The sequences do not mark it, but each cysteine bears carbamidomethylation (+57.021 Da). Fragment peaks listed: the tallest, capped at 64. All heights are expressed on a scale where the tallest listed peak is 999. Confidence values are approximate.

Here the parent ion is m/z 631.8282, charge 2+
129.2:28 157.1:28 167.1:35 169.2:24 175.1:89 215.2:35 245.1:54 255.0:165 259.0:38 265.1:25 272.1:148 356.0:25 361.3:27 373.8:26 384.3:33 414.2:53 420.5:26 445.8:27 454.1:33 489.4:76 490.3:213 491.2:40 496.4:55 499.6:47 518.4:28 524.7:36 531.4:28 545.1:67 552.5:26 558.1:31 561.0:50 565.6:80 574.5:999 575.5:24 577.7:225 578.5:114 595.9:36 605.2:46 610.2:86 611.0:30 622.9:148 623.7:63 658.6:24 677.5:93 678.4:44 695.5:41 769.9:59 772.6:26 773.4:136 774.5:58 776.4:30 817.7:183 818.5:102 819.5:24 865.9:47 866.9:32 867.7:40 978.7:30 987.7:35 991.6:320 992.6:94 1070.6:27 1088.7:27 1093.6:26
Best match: DRPFAADTITR - 99%
Molecular formula: C54H87N17O18
Calculated monoisotopic mass: 1261.6415 Da
Precursor mass error: +0.3 ppm
Matched intensity: 51%
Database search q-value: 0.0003
Explained peaks: 574.5 [y10++], 991.6 [y9], 490.3 [y4], 255.0 [b2-NH3], 622.9 [prec-H2O++], 272.1 [b2], 773.4 [b7], 992.6 [y9 13C], 175.1 [y1], 774.5 [b7 13C], 496.4 [y9++], 491.2 [y4 13C], 157.1 [y1-H2O], 1070.6 [b10-H2O], 1088.7 [b10]

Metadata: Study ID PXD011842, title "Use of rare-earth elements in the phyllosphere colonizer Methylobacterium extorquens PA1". Organism: Methylorubrum extorquens PA1. Conditions of this sample: strain: PA1; material: bacterial cells. Proteins were cut into peptides with trypsin. Instrument = Orbitrap Fusion; fragmentation = HCD. MS2 resolution: low (0.5 m/z tolerance).